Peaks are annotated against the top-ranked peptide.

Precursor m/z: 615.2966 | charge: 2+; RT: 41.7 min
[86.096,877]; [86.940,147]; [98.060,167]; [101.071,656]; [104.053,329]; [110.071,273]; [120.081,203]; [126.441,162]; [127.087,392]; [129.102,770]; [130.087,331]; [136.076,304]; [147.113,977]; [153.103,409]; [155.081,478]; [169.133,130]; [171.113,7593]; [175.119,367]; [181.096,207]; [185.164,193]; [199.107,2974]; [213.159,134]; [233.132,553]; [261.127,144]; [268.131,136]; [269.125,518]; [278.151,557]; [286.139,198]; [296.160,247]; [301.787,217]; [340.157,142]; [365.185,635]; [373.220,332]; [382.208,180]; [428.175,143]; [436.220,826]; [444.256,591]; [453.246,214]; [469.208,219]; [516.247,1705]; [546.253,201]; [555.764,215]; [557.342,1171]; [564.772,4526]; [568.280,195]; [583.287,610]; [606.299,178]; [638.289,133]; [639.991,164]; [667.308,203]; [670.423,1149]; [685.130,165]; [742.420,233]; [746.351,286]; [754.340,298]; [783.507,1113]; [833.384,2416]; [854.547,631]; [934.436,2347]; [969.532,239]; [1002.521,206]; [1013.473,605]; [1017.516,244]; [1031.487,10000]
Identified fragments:
mz,ion
147.113,y(1)
278.151,y(2)
365.185,y(3)
436.220,y(4)
583.287,y(5)
746.351,y(6)
833.384,y(7)
934.436,y(8)
1031.487,y(9)
516.247,y(9)²⁺
564.772,y(10)²⁺
199.107,b(2)
296.160,b(3)
129.102,y(1)-H2O
130.087,y(1)-NH3
261.127,y(2)-NH3
1013.473,y(9)-H2O
555.764,y(10)-H2O²⁺
181.096,b(2)-H2O
171.113,a(2)
268.131,internal PTS-H2O
286.139,internal PTS
469.208,internal SYFA
546.253,internal PPTSY
667.308,internal PTSYFA
104.053,immonium M
120.081,immonium F
136.076,immonium Y
Best hit: TPPTSYFASMK
Reliability: near certain, 99%
Competing matches: none close
Modified residues: none
Chemical formula: C56H84N12O17S
Calculated monoisotopic mass: 1228.5798 Da
Mass error: -0.9 ppm
Bond coverage: 10 of 10
Source protein: alanine--glyoxylate transaminase (SMACR_02504, A0A8S8ZFM6)
Protein's organism: Sordaria macrospora
Observed mass: 1228.579 Da

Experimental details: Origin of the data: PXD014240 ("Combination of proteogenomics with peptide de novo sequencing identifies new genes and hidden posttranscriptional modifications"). The sample was prepared from Sordaria macrospora. Conditions of this sample: strain: R19027 (wild type); genotype: wild type; genome: PRJNA391581; material: mycelium; time: 7 days; medium: BMM liquid medium; method: trypsin digestion, pH 8. Proteins were subjected to digestion with trypsin.